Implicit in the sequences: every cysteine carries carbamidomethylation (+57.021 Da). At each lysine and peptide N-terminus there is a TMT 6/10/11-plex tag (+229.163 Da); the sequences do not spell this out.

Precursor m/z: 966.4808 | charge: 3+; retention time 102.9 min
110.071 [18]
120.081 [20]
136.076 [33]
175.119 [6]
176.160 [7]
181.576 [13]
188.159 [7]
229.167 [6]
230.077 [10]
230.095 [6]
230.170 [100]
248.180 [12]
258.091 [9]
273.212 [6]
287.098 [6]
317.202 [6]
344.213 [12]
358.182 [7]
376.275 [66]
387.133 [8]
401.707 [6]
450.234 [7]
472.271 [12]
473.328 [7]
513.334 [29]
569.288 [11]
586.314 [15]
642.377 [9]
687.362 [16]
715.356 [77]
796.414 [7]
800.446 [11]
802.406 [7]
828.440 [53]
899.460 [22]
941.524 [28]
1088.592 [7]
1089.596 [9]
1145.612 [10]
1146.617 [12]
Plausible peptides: {"NQNEIIFGLNDGYYGAPCEHK": "99%"}
Mods: only the fixed ones | Chemical formula: C123[13C]8H195N31[15N]2O39S | Matched intensity: 88% | Backbone bonds with an ion: 13 of 20 | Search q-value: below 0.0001 | Neutral mass: 2896.421 Da | Residues whose order the peaks leave open: L9-A16
Assignments: 110.071 -> Imm-H | 120.081 -> Imm-F | 136.076 -> Imm-Y | 230.077 -> internal ND | 230.095 -> internal PC-CO | 230.170 -> whole tag | 258.091 -> internal PC | 287.098 -> internal NDG | 344.213 -> b1+ | 376.275 -> y1+ | 387.133 -> internal PCE | 401.707 -> y4++ | 450.234 -> y5++ | 472.271 -> b2+ | 513.334 -> y2+ | 569.288 -> b3-NH3+ | 586.314 -> b3+ | 642.377 -> y3+ | 687.362 -> a4+ | 715.356 -> b4+ | 800.446 -> a5+ | 802.406 -> y4+ | 828.440 -> b5+ | 899.460 -> y5+ | 941.524 -> b6+ | 1088.592 -> b7+ | 1089.596 -> b7+ isotope | 1145.612 -> b8+ | 1146.617 -> b8+ isotope

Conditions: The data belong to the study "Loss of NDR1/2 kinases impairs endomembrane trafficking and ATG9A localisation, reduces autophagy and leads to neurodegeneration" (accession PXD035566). Origin (species): Mus musculus. Recorded for this sample: strain: C57BL/6J background; material: hippocampus; time: postnatal day 20; extract: total proteome (phospho-enrichment flow-through), high-pH reversed-phase fraction; tmt mix: 5 control and 5 Ndr1/2 double knockout hippocampi; fraction: high-pH fraction 4. Proteins were proteolysed with trypsin. Instrument: Orbitrap Eclipse (fragmentation by HCD).